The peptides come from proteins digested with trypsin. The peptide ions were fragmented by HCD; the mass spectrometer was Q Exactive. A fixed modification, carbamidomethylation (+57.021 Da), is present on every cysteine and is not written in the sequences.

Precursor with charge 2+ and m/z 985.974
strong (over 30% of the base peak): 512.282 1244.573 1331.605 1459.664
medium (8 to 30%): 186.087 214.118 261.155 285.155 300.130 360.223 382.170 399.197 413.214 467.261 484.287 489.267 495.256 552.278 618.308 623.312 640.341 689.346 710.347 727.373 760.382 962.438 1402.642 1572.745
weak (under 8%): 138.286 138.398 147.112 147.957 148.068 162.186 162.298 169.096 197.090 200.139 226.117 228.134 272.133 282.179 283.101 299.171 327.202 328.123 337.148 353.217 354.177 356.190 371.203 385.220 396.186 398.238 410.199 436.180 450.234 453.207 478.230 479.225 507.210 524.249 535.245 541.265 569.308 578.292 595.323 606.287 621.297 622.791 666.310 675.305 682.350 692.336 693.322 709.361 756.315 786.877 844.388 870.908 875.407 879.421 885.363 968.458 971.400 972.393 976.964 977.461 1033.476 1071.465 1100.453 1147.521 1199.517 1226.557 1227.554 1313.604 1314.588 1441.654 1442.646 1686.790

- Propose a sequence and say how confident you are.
  VNANIGASPNASDAAEEVNK
Confidence: 99%
Other possibilities: n/a

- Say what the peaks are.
  147.112 y_1
186.087 internal NA
197.090 b_2-NH3
200.139 internal NI-CO
214.118 b_2
228.134 internal NI
261.155 y_2
285.155 b_3
299.171 internal ANI
300.130 internal NAN
356.190 internal ANIG
360.223 y_3
371.203 a_4
382.170 b_4-NH3
399.197 b_4
413.214 internal NANI
484.287 a_5
489.267 y_4
495.256 b_5-NH3
512.282 b_5
552.278 b_6-NH3
569.308 b_6
618.308 y_5
622.791 y_12++
623.312 b_7-NH3
640.341 b_7
666.310 y_13++
689.346 y_6
709.361 b_8-H2O
710.347 b_8-NH3
727.373 b_8
760.382 y_7
786.877 y_16++
870.908 y_18-NH3++
875.407 y_8
879.421 y_18++
962.438 y_9
976.964 prec-H2O++
977.461 prec-NH3++
1033.476 y_10
1147.521 y_11
1226.557 y_12-H2O
1227.554 y_12-NH3
1244.573 y_12
1313.604 y_13-H2O
1314.588 y_13-NH3
1331.605 y_13
1402.642 y_14
1441.654 y_15-H2O
1442.646 y_15-NH3
1459.664 y_15
1572.745 y_16
1686.790 y_17

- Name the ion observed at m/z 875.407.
  That peak, m/z 875.407, is y_8: the last 8 residues (DAAEEVNK), charge 1+.

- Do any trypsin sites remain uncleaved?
  Count: 0.

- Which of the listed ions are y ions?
  y1, y2, y3, y4, y5, y6, y7, y8, y9, y10, y11, y12, y13, y14, y15, y16, y17 and y18.

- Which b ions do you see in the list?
  b2, b3, b4, b5, b6, b7 and b8.